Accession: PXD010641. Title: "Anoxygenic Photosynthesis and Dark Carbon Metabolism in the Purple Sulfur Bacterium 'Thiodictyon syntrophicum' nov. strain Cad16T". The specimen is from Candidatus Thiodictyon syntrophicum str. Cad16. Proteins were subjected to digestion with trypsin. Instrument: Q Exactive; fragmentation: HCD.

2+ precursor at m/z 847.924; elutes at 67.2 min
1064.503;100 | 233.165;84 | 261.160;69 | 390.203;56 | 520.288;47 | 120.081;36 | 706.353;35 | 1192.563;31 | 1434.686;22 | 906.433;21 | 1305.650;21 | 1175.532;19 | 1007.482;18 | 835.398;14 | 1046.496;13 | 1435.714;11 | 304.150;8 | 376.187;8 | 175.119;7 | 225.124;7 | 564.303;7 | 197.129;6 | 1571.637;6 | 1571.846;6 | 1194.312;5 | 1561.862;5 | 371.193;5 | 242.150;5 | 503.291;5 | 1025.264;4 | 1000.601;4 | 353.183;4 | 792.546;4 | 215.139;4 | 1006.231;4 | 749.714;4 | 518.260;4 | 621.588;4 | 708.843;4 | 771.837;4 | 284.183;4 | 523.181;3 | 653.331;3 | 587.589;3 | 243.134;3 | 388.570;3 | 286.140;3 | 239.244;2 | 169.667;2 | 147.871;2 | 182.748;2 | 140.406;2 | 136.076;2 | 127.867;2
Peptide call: FIELQGTAEGEPFTR
Estimated probability: 99%
Alternatives: -
Modifications: none
Matched intensity: 82%
Bonds covered: 10 of 14
Protein's organism: Candidatus Thiodictyon
Residues whose order the peaks leave open: F1-I2, G10-E11, P12-T14
Annotation: 175.119: y_1 | 520.288: y_4 | 706.353: y_6 | 835.398: y_7 | 906.433: y_8 | 1007.482: y_9 | 1064.503: y_10 | 1192.563: y_11 | 1305.650: y_12 | 653.331: y_12^2 | 1434.686: y_13 | 261.160: b_2 | 390.203: b_3 | 503.291: b_4 | 1175.532: y_11-NH3 | 708.843: y_13-H2O^2 | 233.165: a_2 | 215.139: internal-IE-CO | 225.124: internal-IE-H2O | 242.150: internal-LQ | 243.134: internal-IE | 353.183: internal-ELQ-H2O | 371.193: internal-ELQ | 120.081: immonium F